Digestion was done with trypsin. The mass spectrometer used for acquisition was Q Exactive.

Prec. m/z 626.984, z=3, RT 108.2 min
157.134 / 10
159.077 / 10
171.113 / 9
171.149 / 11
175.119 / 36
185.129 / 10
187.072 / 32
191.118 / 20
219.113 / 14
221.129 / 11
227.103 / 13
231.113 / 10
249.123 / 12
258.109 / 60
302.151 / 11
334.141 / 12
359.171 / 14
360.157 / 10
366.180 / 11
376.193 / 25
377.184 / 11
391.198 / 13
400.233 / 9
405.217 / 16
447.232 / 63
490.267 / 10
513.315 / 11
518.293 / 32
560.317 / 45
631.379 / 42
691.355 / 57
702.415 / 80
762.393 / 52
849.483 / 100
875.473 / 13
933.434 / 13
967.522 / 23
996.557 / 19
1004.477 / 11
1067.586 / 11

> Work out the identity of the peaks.
175.119 [y1]; 376.193 [y3]; 447.232 [y4]; 560.317 [y5]; 691.355 [y6]; 762.393 [y7]; 875.473 [y8]; 249.123 [b2]; 391.198 [b4]; 490.267 [b5]; 933.434 [b9]; 1004.477 [b10]; 359.171 [y3-NH3]; 231.113 [b2-H2O]; 302.151 [b3-H2O]; 221.129 [a2]; 157.134 [int(AL-CO)]; 159.077 [int(AS)]; 171.113 [int(AV)]; 185.129 [int(AL)]

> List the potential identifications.
FTAAVEAQDALAMIASNR, 99%
Looks chimeric with: ADAFFALLTER (2+), giving 187.072 [b2]; 258.109 [b3]; 518.293 [y4]; 631.379 [y5]; 702.415 [y6]; 849.483 [y7]; 996.557 [y8]; 1067.586 [y9]